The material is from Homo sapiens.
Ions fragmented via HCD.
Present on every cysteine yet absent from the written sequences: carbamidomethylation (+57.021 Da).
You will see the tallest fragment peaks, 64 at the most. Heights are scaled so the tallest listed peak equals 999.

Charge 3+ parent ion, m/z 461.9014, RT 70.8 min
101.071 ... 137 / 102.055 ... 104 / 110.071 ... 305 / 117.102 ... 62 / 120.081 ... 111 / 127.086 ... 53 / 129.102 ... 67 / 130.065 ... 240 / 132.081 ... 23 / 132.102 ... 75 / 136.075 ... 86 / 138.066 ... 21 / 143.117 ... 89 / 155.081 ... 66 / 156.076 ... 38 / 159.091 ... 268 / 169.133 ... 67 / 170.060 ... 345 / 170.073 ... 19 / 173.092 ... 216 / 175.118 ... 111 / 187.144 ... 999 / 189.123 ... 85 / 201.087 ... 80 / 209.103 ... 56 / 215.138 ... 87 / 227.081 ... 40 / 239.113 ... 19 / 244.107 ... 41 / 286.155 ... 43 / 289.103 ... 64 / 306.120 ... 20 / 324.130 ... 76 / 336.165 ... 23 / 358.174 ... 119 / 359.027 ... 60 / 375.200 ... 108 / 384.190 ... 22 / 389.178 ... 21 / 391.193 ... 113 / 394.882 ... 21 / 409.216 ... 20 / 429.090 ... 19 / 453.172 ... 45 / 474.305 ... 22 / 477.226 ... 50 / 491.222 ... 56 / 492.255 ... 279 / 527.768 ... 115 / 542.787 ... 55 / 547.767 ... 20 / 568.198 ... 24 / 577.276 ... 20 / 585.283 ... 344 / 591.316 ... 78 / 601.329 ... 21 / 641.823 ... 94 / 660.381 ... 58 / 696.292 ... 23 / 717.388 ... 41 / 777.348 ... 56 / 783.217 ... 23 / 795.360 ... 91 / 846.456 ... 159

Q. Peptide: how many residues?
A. 12 residues long.

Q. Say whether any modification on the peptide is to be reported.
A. No, nothing to report.

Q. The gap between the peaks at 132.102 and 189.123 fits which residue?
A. A difference of 57.021 is observed; it matches glycine (G), residue mass 57.021.

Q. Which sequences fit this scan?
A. TLDAHEDKVWGL (near certain, 99%)

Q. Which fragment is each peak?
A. 102.055 [imm E] | 110.071 [imm H] | 132.102 [y1] | 159.091 [imm W] | 187.144 [a2] | 189.123 [y2] | 209.103 [internal AH] | 215.138 [b2] | 244.107 [internal WG] | 286.155 [internal VW] | 324.130 [internal DAH] | 375.200 [y3] | 453.172 [internal DAHE] | 527.768 [y9²⁺] | 585.283 [y10²⁺] | 641.823 [y11²⁺] | 717.388 [y6]

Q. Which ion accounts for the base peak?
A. The ion a2 accounts for m/z 187.144: the first 2 residues (TL), charge 1+, minus CO.

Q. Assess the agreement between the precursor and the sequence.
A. Referenced to the computed m/z of 461.9016, the error is -0.5 ppm.